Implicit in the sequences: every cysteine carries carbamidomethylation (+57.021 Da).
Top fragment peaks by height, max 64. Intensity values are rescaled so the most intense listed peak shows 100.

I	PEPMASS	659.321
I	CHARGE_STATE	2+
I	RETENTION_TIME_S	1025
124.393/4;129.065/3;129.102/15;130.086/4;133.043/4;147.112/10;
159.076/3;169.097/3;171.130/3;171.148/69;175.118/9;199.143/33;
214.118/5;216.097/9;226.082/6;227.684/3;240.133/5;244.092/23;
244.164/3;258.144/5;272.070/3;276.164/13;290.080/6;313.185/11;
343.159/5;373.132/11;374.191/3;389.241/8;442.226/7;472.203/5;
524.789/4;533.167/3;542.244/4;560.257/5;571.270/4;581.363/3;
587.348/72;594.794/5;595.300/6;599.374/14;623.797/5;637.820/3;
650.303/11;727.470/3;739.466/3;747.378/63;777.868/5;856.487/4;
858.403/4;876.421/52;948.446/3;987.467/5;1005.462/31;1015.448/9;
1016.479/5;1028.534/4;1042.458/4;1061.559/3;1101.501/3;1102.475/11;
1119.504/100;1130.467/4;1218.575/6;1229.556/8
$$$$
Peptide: VVNEECPTITR (prob. 90%)
Mods: only the fixed ones; Elemental formula: C54H92N16O20S; Calculated monoisotopic mass: 1316.6395 Da; Matched intensity: 76%; Source protein: Adipocyte enhancer-binding protein 1 (AEBP1, Q8IUX7); Location: 576-586; Taxon: Homo sapiens; Order not fixed by the main ion series: P7-I9
Matched peaks:
immonium C(cam) 133.043
a2 171.148
y1 175.118
b2 199.143
internal VN 214.118
internal NE-28 216.097
internal NE-18 226.082
internal NE 244.092
internal EC-18 272.070
y2 276.164
internal EC 290.080
b3 313.185
internal VNE 343.159
internal NEE 373.132
y6^2+ 374.191
b4 442.226
internal VNEE 472.203
internal NEEC 533.167
y9^2+ 560.257
b5 571.270
y5 587.348
y6 747.378
y7-18 858.403
y7 876.421
y8 1005.462
y9-18 1101.501
y9-17 1102.475
y9 1119.504
y10 1218.575

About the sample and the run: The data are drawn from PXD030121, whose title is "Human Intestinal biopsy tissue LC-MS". The material is from Homo sapiens. Biopsy ground in liquid nitrogen, TCA/acetone precipitation, urea solubilisation, reduction/alkylation, trypsin digestion; EASY-nLC 1200 nanoflow LC, Orbitrap Exploris 480, label-free. Sample details: material: colon biopsy tissue; clinical group: severe ulcerative colitis; treatment: none (no infliximab history). The sample was digested using trypsin. Precursors were fragmented using HCD; instrument: Orbitrap Exploris 480.